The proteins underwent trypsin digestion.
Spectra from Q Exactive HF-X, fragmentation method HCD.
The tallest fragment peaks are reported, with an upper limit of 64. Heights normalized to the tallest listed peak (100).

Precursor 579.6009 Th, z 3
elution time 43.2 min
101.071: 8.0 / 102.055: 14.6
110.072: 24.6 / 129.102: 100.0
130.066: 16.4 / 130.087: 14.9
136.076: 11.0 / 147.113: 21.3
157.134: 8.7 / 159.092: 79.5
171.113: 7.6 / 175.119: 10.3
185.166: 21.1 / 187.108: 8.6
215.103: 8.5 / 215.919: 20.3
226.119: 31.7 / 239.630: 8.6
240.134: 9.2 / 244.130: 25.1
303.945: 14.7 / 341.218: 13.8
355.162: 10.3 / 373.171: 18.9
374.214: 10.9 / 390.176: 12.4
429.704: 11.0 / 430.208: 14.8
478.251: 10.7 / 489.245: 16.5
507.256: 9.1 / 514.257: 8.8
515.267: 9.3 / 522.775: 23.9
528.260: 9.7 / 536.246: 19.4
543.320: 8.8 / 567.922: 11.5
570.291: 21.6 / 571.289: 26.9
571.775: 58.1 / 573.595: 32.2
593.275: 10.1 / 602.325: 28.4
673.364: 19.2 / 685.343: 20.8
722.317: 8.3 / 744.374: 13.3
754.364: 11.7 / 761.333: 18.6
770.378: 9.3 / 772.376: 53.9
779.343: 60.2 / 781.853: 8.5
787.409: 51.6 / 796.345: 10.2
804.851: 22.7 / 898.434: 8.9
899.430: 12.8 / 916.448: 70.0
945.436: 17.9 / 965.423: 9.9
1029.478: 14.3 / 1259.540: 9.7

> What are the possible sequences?
WRVENSWGEDHGHK
Confidence: very strong
Not ruled out: n/a

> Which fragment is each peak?
immonium E 102.055; immonium H 110.072; y1-H2O 129.102; y1-NH3 130.087; y1 147.113; immonium W 159.092; y4²⁺ 239.630; y7²⁺ 390.176; y4 478.251; precursor-H2O³⁺ 573.595; y5 593.275; b5 685.343; y6 722.317; a6 744.374; b6-H2O 754.364; y7-H2O 761.333; b6 772.376; y7 779.343; y8 965.423; b10 1259.540

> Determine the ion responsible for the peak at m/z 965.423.
m/z 965.423 corresponds to y8, i.e. the last 8 residues (WGEDHGHK), charge 1+.

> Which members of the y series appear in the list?
y1, y4, y5, y6, y7 and y8.

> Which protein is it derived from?
Bleomycin hydrolase (Blmh, Q8R016), residues 392 to 405.

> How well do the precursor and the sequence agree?
The calculated m/z is 579.6011, so the error is -0.4 ppm.